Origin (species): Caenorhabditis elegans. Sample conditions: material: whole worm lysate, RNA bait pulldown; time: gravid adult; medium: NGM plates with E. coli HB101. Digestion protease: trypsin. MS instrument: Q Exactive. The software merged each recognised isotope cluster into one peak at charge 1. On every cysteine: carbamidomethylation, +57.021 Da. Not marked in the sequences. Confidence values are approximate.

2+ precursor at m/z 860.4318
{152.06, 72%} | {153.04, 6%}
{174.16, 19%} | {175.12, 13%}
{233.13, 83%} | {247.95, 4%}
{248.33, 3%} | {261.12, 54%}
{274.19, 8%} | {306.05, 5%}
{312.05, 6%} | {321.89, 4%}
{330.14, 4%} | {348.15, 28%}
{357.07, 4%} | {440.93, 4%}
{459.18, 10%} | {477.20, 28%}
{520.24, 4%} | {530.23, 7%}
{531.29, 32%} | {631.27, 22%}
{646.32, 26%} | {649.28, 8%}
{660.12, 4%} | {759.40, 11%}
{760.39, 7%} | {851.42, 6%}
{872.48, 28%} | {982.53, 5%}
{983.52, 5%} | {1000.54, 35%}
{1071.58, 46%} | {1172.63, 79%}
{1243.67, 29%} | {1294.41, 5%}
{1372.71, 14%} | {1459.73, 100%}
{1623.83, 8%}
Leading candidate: PYSEATAQLIDQEVR
Certainty: 0.99
Mods: none
Molecular formula: C74H118N20O27
Calculated monoisotopic mass: 1718.8475 Da
Error: +0.9 ppm
Matched intensity: 81%
Bonds covered: 12 of 14
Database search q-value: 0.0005
Source protein: AFG3-like protein spg-7 (spg-7, Q9N3T5)
Position in protein: 673-687
Observed mass: 1718.849 Da
Peak identities:
1459.73	y13
233.13	a2
1172.63	y10
261.12	b2
1071.58	y9
1000.54	y8
531.29	y4
1243.67	y11
872.48	y7
477.20	b4
348.15	b3
646.32	y5
631.27	b6-H2O
1372.71	y12
175.12	y1
759.40	y6
459.18	b4-H2O
649.28	b6
274.19	y2
530.23	b5-H2O
851.42	precursor-H2O 2+
983.52	y8-NH3
982.53	y8-H2O
330.14	b3-H2O